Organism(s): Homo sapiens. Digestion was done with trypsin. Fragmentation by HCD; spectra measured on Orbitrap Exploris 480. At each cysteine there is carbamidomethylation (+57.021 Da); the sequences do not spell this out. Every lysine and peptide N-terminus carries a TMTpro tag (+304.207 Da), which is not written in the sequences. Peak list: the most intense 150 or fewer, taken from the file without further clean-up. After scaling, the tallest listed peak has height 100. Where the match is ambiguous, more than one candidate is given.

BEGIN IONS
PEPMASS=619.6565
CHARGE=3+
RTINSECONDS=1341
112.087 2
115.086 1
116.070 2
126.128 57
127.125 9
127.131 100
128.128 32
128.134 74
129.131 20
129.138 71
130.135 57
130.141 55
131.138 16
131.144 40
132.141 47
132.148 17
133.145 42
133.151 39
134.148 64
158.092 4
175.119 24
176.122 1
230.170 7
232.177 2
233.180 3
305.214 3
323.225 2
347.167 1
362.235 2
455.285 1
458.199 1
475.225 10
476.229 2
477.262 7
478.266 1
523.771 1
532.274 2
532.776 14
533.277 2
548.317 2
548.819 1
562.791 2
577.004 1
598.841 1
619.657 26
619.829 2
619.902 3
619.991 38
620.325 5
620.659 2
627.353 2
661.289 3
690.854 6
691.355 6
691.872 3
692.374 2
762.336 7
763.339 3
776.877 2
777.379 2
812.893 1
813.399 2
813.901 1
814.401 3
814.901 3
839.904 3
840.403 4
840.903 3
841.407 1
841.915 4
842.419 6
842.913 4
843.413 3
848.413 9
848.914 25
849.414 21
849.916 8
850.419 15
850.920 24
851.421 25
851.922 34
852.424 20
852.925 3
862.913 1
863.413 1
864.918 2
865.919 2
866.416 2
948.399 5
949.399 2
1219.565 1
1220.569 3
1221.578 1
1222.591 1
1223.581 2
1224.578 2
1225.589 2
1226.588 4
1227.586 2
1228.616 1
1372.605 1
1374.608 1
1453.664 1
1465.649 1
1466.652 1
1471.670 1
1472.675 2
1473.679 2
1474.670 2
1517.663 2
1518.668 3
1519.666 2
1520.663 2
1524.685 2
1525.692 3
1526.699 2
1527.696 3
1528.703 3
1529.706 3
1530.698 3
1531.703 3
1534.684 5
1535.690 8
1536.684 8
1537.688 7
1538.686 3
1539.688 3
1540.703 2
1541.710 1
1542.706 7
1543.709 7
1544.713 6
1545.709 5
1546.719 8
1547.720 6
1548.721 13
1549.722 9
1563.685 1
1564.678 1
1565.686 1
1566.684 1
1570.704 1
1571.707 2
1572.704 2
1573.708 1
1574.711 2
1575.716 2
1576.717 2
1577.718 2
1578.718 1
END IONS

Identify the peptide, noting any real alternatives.
- GDKGETGEQGDR 0.99

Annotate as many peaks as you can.
R-NH3 immonium: 112.09
reporter: 126.13
reporter: 127.13
reporter: 127.13
reporter: 128.13
reporter: 128.13
reporter: 129.13
reporter: 129.14
reporter: 130.14
reporter: 130.14
reporter: 131.14
reporter: 131.14
reporter: 132.14
reporter: 132.15
reporter: 133.15
reporter: 133.15
reporter: 134.15
y1-NH3: 158.09
y1: 175.12
y1 M+1: 176.12
intact tag: 305.21
y3: 347.17
b1: 362.24
b3^2: 455.29
y4-NH3: 458.20
y4: 475.23
y4 M+1: 476.23
b2: 477.26
b2 M+1: 478.27
b5^2: 548.32
b5^2 M+1: 548.82
b6^2: 598.84
precursor^3: 619.66
precursor^3 M+1: 619.99
precursor^3 M+2: 620.33
precursor^3 M+3: 620.66
b7^2: 627.35
y6: 661.29
y10^2: 690.85
y10^2 M+1: 691.36
b8^2: 691.87
b8^2 M+1: 692.37
y7: 762.34
y7 M+1: 763.34
y9: 948.40
y9 M+1: 949.40

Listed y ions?
y1, y3, y4, y6, y7, y9 and y10.

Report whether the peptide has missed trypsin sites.
The number of missed sites is 1: after K3.

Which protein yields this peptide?
Collagen alpha-1(I) chain (COL1A1, P02452), residues 1094 to 1105.

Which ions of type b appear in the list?
b1, b2, b3, b5, b6, b7 and b8.